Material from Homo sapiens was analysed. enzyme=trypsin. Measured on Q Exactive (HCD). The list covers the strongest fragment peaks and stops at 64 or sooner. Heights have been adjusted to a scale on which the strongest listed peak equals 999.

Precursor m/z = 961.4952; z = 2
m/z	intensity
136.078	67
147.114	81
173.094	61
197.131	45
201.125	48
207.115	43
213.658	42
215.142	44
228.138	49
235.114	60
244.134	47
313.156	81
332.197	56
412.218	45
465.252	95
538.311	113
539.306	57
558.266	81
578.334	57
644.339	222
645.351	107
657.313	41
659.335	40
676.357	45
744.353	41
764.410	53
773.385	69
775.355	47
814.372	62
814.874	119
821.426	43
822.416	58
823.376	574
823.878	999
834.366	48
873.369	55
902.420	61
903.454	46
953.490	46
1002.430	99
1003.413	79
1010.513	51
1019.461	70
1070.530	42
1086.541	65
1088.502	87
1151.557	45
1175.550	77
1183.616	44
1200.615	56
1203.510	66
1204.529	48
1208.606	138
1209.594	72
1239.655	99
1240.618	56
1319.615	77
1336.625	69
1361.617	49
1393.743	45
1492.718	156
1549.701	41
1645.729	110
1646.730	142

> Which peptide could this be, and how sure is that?
TAASVGVQGSGWGWLGFNK
Est. probability: 0.99
Runners-up: n/a

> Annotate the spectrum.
[(147.114, "y1"), (173.094, "b2"), (313.156, "b4-H2O"), (412.218, "b5-H2O"), (465.252, "y4"), (578.334, "y5"), (764.410, "y6"), (821.426, "y7"), (1151.557, "y10"), (1208.606, "y11"), (1319.615, "y12-NH3"), (1336.625, "y12"), (1492.718, "y14")]

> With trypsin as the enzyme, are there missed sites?
No site was missed.